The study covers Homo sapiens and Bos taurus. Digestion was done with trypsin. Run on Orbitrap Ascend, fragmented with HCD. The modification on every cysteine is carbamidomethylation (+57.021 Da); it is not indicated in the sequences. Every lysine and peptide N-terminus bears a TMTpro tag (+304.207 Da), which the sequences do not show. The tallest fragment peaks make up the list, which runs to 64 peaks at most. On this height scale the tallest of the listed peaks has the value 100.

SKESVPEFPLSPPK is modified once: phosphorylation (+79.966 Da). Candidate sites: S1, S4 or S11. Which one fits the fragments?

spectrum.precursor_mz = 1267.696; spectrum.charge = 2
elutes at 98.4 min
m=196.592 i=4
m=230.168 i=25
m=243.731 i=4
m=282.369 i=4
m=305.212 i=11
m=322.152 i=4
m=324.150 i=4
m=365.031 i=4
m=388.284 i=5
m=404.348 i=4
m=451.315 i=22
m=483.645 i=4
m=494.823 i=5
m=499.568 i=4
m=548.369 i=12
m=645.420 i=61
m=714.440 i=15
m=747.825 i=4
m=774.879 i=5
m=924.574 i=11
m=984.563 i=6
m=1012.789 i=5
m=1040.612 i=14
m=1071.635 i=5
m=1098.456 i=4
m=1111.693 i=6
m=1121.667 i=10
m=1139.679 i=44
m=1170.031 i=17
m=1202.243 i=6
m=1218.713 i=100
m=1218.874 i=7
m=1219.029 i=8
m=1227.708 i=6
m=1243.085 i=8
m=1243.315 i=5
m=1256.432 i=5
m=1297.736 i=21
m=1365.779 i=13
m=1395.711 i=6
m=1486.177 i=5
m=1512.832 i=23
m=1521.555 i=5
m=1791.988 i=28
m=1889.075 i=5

So it is S11: SKESVPEFPLS(ph)PPK. The modification must be on S11, not on S4, to fit b4 at 1040.612, b5 at 1139.679 and b8 at 1512.832. With the modification on S11 there is a fit to b4 at 1040.612, b5 at 1139.679 and b8 at 1512.832; with it on S1 there is not.

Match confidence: very high, 99%
Annotation:
ion	m/z
precursor-98^2	1218.71
y3	645.42
b5	1139.68
b11-98	1791.99
b8	1512.83
y1	451.32
y9-98	1297.74
y4-98	714.44
b4	1040.61
b7	1365.78
y2	548.37
y6-98	924.57
whole tag	305.21
b5-18	1121.67
a5	1111.69
y9	1395.71
y7-98	1071.64